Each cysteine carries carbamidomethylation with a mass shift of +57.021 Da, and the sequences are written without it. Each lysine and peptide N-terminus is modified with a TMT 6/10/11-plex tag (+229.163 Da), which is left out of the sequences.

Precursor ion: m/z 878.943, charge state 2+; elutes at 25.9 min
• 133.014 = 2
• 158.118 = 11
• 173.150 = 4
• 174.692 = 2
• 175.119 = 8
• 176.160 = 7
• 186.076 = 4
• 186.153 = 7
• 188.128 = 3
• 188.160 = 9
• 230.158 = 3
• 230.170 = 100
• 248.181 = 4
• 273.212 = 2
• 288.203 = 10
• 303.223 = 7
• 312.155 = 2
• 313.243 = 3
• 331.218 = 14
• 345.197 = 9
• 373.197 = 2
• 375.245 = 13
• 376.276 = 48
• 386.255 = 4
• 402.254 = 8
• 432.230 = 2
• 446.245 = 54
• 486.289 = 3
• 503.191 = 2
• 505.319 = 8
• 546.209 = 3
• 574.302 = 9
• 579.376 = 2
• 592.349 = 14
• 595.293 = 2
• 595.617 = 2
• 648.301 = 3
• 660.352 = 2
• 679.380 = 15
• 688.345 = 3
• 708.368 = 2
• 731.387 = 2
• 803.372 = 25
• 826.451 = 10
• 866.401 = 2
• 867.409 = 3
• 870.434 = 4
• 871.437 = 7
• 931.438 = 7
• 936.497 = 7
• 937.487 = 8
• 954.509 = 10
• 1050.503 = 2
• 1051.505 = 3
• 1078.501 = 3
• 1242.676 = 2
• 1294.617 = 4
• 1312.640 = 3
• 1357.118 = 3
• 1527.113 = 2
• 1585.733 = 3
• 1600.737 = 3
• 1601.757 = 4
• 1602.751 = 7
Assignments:
m/z 376.276: y1 +K
m/z 505.319: y2 +E
m/z 592.349: y3 +S
m/z 679.380: y4 +S
m/z 826.451: y5 +F
m/z 954.509: y6 +Q
m/z 331.218: b1 +T
m/z 446.245: b2 +D
m/z 574.302: b3 +Q
m/z 688.345: b4 +N
m/z 803.372: b5 +D
m/z 931.438: b6 +Q
m/z 1078.501: b7 +F
m/z 936.497: y6-H2O
m/z 937.487: y6-NH3
m/z 1294.617: y9-NH3
m/z 303.223: a1
m/z 660.352: a4
m/z 1050.503: a7
m/z 870.434: p-NH3++
m/z 230.170: whole tag
m/z 1051.505: a7 isotope
Best candidate: TDQNDQFSSEK
Probability correct: 0.99
Molecular formula: C68[13C]8H119N17[15N]2O28 | Calculated monoisotopic mass: 1755.8681 Da | Matched intensity: 66% | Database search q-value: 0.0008 | From protein: Myosin light chain kinase family, member 4 (Mylk4, A0A5F8MPR5) | Residues: 125-135 | Organism: Mus musculus | Observed mass: 1755.871 Da

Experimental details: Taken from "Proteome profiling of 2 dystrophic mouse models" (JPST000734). Sample source (organism): Mus musculus. Recorded for this sample: strain: C57BL/6 background; material: tibialis anterior muscle; health: mixed: healthy and Duchenne muscular dystrophy models; time: 80 weeks of age; multiplexed genotypes: wild type, mdx, mdx52 (3 mice each); fraction: IEF fraction 16. The enzyme used for digestion was trypsin. Spectra from Q Exactive, fragmentation method HCD.